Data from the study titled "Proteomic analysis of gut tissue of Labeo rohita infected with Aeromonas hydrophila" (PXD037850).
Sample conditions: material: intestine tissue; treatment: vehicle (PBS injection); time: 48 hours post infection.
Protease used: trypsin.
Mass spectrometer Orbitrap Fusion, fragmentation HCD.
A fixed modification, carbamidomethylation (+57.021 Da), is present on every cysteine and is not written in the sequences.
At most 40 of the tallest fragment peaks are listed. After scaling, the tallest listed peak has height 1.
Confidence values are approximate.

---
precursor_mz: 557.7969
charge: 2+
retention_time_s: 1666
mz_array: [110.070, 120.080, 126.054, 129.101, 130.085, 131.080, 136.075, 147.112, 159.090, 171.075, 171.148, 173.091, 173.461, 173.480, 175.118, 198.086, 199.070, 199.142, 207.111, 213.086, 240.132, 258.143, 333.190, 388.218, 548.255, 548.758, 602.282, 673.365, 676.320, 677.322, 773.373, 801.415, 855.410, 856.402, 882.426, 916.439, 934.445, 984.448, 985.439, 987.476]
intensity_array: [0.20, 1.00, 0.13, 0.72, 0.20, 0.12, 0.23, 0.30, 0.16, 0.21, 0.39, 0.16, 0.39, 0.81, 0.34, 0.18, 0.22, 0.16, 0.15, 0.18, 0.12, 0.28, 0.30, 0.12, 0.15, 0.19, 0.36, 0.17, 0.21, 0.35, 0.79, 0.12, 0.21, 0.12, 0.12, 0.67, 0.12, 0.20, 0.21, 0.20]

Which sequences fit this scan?
- VVDQQQIER - almost certain

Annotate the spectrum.
| m/z | ion |
|---|---|
| 171.148 | a2 |
| 175.118 | y1 |
| 199.142 | b2 |
| 673.365 | y5 |
| 801.415 | y6 |
| 916.439 | y7 |

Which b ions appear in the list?
b2.

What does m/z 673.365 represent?
The ion observed at m/z 673.365 is y5. It represents the last 5 residues (QQIER), charge 1+.